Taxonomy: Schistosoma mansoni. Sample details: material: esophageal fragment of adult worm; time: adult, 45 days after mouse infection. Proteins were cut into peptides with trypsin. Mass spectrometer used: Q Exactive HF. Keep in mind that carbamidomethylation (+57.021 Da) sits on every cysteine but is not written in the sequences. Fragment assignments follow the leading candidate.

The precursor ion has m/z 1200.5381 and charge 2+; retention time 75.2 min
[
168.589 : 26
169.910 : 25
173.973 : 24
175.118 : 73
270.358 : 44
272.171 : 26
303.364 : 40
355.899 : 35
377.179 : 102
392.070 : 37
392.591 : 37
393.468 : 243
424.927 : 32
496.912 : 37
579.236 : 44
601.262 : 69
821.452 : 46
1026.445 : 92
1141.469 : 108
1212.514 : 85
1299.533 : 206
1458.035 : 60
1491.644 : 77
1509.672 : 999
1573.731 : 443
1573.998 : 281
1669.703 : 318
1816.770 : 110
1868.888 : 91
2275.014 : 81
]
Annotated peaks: 175.118 (y1 +R), 377.179 (y3 +SD), 579.236 (y5 +SD), 1026.445 (y9), 1141.469 (y10 +D), 1212.514 (y11 +A), 1299.533 (y12 +S), 1509.672 (y14 +PL), 1669.703 (y15 +C), 1816.770 (y16 +F)
Interpretation: LGINDAFCPLSADFSNVSDSDR (0.90)
Mods: only the fixed ones | Theoretical neutral mass: 2399.0700 Da | Precursor error: -3.5 ppm | Intensity explained: 55% | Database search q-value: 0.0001 | Observed mass: 2399.062 Da